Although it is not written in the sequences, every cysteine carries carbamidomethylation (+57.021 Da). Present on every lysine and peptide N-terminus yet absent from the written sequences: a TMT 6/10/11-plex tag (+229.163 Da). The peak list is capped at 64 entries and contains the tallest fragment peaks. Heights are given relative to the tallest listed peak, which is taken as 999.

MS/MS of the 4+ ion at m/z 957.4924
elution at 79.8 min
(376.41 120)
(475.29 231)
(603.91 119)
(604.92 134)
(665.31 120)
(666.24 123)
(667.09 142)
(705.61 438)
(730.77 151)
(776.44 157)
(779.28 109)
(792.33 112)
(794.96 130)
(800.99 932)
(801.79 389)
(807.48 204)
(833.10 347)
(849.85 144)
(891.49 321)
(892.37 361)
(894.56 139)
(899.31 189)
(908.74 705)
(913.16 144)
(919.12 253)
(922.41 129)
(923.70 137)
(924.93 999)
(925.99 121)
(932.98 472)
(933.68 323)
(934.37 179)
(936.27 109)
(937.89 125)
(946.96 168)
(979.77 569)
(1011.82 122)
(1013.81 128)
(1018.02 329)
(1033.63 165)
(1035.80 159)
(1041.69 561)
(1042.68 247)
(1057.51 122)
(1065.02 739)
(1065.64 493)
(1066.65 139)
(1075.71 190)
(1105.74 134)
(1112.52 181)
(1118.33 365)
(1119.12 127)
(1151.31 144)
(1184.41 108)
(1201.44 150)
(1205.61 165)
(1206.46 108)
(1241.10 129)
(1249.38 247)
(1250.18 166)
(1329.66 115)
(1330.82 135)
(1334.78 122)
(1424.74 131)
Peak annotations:
376.41 → y1 +K
475.29 → y2 +V
705.61 → y4 +TE
776.44 → y5 +A
891.49 → y6 +D
1033.63 → y8 +AA
1329.66 → y11 +PQA
1065.02 → y16(2+)
1184.41 → y18(2+) +GT[Phospho]
919.12 → y21(3+) +EEE
908.74 → b19(3+)
979.77 → b22(3+) +AAA
1018.02 → b23(3+) +D
1041.69 → b24(3+) +A
1118.33 → b26(3+) +TE
800.99 → b12-H3PO4(2+) or b17-H3PO4(3+)
833.10 → y19(3+) or b18-H3PO4(3+)
849.85 → b12(2+) or b13-H3PO4(2+)
932.98 → parent-H3PO4(4+)
Best candidate: KAEGAGTEEEGT[Phospho]PKESEPQAAADATEVK
Probability correct: 95%
Modifications: phosphorylation on T12
Calculated mass: 3825.9333 Da
Mass error: +1.9 ppm
Cleavages seen: 11 of 27
Protein match: Brain acid soluble protein 1 (Basp1, Q91XV3)
Precursor neutral mass: 3825.940 Da
Residues the ladder does not order: K1-T7, G11-T12, P13-E17, P18-Q19, T25-E26

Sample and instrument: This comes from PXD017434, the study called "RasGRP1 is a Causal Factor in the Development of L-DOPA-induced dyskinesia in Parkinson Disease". The sample under study is from Mus musculus. Recorded for this sample: material: striatum; treatment: L-DOPA; extract: phosphopeptide enrichment (Fe-NTA). The digest was prepared with trypsin. The fragmentation method was CID, and the measurements were made on Orbitrap Fusion. The fragment scans are low resolution (about ±0.5 m/z).